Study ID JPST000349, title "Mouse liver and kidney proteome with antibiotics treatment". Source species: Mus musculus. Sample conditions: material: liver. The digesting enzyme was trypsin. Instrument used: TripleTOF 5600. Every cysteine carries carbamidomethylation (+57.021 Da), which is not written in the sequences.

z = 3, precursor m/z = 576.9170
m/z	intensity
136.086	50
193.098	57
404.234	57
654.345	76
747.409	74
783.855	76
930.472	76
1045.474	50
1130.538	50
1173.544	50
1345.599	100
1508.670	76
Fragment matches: 1045.474 y8, 1173.544 y9 +Q, 1345.599 y11 +DG, 1508.670 y12 +Y, 193.098 a2
Sequence: YGYDGQDHLEFCPK (good)
Chemical formula: C77H105N19O25S
Calculated monoisotopic mass: 1727.7250 Da
Matched intensity: 42%
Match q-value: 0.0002
Observed mass: 1727.729 Da